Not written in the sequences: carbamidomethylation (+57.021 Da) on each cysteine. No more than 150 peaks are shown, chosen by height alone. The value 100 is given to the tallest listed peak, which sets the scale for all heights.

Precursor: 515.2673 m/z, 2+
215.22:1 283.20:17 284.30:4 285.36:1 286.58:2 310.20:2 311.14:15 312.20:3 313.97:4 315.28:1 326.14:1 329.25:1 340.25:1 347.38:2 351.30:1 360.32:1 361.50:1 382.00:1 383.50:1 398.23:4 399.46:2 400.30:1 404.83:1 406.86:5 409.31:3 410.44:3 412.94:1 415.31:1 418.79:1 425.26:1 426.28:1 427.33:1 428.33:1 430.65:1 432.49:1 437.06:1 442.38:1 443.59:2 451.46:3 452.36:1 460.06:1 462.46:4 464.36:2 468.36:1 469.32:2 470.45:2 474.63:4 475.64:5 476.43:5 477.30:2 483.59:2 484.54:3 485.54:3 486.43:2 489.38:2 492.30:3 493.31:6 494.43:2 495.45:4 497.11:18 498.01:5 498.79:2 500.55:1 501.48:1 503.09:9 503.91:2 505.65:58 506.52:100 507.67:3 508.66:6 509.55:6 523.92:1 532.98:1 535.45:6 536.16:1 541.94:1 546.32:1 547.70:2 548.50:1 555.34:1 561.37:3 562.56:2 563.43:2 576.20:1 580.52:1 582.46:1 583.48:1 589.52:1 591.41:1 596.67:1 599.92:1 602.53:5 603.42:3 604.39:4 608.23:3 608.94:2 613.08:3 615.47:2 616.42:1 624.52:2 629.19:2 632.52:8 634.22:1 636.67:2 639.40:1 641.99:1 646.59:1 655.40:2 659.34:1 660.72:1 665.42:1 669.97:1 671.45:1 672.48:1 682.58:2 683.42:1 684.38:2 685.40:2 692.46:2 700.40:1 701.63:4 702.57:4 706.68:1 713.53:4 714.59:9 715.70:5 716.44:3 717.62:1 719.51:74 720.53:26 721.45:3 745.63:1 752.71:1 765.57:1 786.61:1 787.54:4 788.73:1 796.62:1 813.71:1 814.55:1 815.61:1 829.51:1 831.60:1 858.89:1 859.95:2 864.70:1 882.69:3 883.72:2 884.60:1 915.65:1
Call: FYSAVDISK
Confidence: 0.99
PTMs: none; Molecular formula: C48H72N10O15; Monoisotopic mass: 1028.5179 Da; Precursor mass error: +2.1 ppm; Share of listed intensity explained: 43%; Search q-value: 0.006; Observed mass: 1028.520 Da
Identified fragments: 283.20 is a2+, 311.14 is b2+, 347.38 is y3+, 398.23 is b3+, 462.46 is y4+, 469.32 is b4+, 506.52 is precursor-H2O++, 561.37 is y5+, 615.47 is y6-NH3+, 616.42 is y6-NH3+ 13C, 632.52 is y6+, 719.51 is y7+, 720.53 is y7+ 13C, 882.69 is y8+, 883.72 is y8+ 13C

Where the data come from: Biological source: Selaginella moellendorffii. Co-fractionation mass spectrometry of a native protein extract from the spike moss Selaginella moellendorffii to discover conserved protein complexes. One extract from green tissue was separated by size exclusion chromatography and by a triple-column ion exchange series, and each fraction was analysed by LC-MS/MS. The sample: run type: fraction series; material: green tissue; extract: native protein extract, size exclusion chromatography; fraction: SEC fraction 33. The protein sample was treated with trypsin for digestion. The peptides were measured on Orbitrap Fusion Lumos. Fragment masses are of low resolution, good to about 0.5 m/z.